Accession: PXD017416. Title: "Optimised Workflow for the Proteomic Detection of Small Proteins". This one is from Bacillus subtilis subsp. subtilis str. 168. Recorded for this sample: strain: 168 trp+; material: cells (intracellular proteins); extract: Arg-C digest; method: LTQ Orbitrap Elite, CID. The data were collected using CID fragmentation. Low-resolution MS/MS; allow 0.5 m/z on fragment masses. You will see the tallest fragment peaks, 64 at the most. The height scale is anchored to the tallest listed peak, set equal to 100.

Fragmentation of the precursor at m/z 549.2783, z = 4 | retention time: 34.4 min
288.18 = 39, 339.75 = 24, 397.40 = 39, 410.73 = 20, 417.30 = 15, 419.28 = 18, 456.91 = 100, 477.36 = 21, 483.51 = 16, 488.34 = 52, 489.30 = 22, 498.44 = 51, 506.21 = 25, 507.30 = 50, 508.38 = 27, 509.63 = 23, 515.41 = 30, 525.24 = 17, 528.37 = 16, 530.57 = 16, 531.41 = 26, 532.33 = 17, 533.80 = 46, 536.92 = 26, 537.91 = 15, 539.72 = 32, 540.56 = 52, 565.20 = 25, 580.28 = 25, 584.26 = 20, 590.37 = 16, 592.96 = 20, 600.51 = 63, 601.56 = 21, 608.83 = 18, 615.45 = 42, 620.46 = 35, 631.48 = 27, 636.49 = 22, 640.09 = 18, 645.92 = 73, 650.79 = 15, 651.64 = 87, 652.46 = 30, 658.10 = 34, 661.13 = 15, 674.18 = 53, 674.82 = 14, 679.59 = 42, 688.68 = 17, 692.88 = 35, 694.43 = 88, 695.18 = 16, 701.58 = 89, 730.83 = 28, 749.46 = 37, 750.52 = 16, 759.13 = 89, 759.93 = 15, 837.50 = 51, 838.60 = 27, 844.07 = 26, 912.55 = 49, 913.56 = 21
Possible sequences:
  LKEHGLDSDAYKWYAELR, probability 99%
Molecular formula: C100H148N26O30; Monoisotopic mass: 2193.0855 Da; Intensity explained: 44%; Protein's organism: Bacillus subtilis; Neutral mass: 2193.084 Da
Identified fragments:
288.18	y2
339.75	b6^2
397.40	b7^2
417.30	y3
419.28	y6^2
483.51	y7^2
488.34	y4
489.30	y4 isotope
498.44	b9^2
515.41	b13^3
533.80	b10^2
565.20	b5 or y8^2
600.51	y9^2
615.45	b11^2
658.10	y10^2
674.18	b17^3
679.59	b12^2
701.58	y11^2
759.13	y12^2
837.50	y6
838.60	y6 isotope
844.07	y14^2
912.55	y15^2